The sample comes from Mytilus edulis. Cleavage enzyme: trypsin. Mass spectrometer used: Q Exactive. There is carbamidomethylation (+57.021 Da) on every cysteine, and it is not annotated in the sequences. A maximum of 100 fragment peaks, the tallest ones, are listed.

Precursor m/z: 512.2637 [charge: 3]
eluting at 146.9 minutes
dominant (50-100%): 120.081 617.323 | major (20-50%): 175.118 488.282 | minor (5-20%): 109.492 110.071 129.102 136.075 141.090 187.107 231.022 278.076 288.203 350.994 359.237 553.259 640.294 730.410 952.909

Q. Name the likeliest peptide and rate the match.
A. QLDVDSFIEEALR, probability 99%

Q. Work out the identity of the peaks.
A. 120.081 -> imm. F | 175.118 -> y1 | 288.203 -> y2 | 359.237 -> y3 | 488.282 -> y4 | 553.259 -> b5-H2O | 617.323 -> y5 | 640.294 -> b6-H2O | 730.410 -> y6

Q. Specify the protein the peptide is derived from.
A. Hepatocyte growth factor receptor (MEDL_10144, A0A8S3QNN8), residues 1153 to 1165; number of other genes with the same peptide: 1.

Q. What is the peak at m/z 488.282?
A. The m/z 488.282 peak is y4, meaning the last 4 residues (EALR), charge 1+.